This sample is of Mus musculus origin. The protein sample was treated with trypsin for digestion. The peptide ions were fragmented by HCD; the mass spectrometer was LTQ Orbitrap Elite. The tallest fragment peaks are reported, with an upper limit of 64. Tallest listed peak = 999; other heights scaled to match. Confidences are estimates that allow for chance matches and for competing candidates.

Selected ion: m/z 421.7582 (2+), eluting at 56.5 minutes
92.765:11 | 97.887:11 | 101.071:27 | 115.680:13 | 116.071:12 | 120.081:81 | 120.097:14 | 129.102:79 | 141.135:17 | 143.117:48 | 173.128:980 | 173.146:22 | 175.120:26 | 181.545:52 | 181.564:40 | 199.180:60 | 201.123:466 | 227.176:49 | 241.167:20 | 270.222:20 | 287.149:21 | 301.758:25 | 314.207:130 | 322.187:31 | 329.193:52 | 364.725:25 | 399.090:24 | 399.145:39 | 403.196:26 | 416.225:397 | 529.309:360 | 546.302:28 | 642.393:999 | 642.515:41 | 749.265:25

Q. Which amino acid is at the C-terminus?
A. Arginine, i.e. R.

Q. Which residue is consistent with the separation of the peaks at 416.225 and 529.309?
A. The gap amounts to 113.084; the matching residue is leucine or isoleucine (L/I) at residue mass 113.084.

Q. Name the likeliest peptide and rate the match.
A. TVLLSGPR
Assignment confidence: 99%

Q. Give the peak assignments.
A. 175.120 = y1 | 329.193 = y3 | 416.225 = y4 | 529.309 = y5 | 642.393 = y6 | 201.123 = b2 | 314.207 = b3 | 173.128 = a2 | 199.180 = LL-CO internal | 227.176 = LL internal

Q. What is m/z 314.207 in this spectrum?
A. The annotation at m/z 314.207 is b3, which stands for the first 3 residues (TVL), charge 1+.